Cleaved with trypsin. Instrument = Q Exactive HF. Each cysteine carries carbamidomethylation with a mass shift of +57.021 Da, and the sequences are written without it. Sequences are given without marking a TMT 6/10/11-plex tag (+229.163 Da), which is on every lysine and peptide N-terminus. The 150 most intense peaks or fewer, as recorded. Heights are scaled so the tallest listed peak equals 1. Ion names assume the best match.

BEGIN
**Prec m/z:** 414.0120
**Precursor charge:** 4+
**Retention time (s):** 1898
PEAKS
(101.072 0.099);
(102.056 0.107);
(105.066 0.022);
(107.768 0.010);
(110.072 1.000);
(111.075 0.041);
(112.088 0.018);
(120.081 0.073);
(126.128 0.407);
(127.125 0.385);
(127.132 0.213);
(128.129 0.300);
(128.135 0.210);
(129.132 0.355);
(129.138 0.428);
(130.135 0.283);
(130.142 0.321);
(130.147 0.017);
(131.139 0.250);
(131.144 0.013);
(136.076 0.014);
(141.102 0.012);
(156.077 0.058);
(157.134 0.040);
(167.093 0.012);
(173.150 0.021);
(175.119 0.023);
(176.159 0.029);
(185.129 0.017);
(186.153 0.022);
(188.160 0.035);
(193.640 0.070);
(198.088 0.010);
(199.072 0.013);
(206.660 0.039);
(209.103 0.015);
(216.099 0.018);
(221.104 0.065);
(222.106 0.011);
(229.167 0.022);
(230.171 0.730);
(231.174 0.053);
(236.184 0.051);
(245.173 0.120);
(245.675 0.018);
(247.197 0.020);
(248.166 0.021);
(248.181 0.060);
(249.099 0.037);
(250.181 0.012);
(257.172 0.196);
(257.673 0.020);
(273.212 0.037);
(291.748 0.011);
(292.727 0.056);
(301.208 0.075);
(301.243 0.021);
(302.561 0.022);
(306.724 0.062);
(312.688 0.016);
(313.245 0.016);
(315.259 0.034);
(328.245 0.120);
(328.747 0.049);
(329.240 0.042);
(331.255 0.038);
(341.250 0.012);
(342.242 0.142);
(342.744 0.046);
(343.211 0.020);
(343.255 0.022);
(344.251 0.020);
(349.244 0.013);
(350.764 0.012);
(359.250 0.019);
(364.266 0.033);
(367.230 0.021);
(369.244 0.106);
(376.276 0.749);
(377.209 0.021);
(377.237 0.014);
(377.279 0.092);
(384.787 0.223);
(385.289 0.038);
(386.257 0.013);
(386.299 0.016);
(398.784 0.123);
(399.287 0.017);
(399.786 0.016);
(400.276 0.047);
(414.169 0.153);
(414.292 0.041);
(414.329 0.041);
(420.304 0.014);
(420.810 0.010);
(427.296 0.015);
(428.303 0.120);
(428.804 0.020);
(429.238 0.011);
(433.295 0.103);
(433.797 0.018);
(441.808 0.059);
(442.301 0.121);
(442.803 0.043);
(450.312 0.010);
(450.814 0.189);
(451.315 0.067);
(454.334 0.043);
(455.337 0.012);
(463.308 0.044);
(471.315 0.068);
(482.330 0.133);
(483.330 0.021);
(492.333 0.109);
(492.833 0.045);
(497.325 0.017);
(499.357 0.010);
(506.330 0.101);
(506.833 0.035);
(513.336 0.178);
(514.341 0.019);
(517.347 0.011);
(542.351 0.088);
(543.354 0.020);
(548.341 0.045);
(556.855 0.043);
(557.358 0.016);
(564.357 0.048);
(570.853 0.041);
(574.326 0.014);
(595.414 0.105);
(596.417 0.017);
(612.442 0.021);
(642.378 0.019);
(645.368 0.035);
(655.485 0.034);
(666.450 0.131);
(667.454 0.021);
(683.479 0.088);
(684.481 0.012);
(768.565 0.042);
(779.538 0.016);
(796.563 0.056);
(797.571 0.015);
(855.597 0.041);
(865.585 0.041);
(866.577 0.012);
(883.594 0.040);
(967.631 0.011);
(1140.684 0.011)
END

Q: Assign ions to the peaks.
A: 376.276 -> y1, 513.336 -> y2, 257.172 -> y2(2+), 642.378 -> y3, 429.238 -> y5(2+), 193.640 -> b1(2+), 499.357 -> b2, 250.181 -> b2(2+), 612.442 -> b3, 306.724 -> b3(2+), 683.479 -> b4, 342.242 -> b4(2+), 796.563 -> b5, 398.784 -> b5(2+), 883.594 -> b6, 442.301 -> b6(2+), 506.330 -> b7(2+), 570.853 -> b8(2+), 359.250 -> y1-NH3, 312.688 -> y3-H2O(2+), 377.209 -> y4-NH3(2+), 482.330 -> b2-NH3, 595.414 -> b3-NH3, 666.450 -> b4-NH3, 779.538 -> b5-NH3, 865.585 -> b6-H2O, 433.295 -> b6-H2O(2+), 497.325 -> b7-H2O(2+), 655.485 -> a4, 768.565 -> a5, 855.597 -> a6, 157.134 -> int. LA-CO, 185.129 -> int. LA, 198.088 -> int. SQ-H2O, 216.099 -> int. SQ, 101.072 -> Q immonium, 102.056 -> E immonium, 110.072 -> H immonium, 112.088 -> R-NH3 immonium, 230.171 -> cleaved tag, 126.128 -> tag reporter, 127.125 -> tag reporter, 127.132 -> tag reporter, 128.129 -> tag reporter, 128.135 -> tag reporter, 129.132 -> tag reporter, 129.138 -> tag reporter, 130.135 -> tag reporter, 130.142 -> tag reporter, 130.147 -> tag reporter, 131.139 -> tag reporter, 131.144 -> tag reporter, 111.075 -> H immonium+i, 231.174 -> cleaved tag+i, 257.673 -> y2(2+)+i, 342.744 -> b4(2+)+i, 377.279 -> y1+i, 399.287 -> b5(2+)+i, 399.786 -> b5(2+)+2i, 433.797 -> b6-H2O(2+)+i, 442.803 -> b6(2+)+i, 483.330 -> b2-NH3+i, 506.833 -> b7(2+)+i, 514.341 -> y2+i, 596.417 -> b3-NH3+i, 667.454 -> b4-NH3+i, 684.481 -> b4+i, 797.571 -> b5+i

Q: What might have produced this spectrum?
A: RLLALSQEHK
Estimated probability: 99%
Also possible: none

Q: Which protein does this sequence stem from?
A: Myomesin-1 (Myom1, Q62234), residues 1213 to 1222.

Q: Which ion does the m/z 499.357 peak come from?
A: The peak at m/z 499.357 is the ion b2, which here means the first 2 residues (RL), charge 1+.

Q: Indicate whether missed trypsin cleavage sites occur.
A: Missed cleavages: 1; C-terminal to R1.

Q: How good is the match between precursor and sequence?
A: The mass error is +3.0 ppm, as the calculated m/z is 414.0108.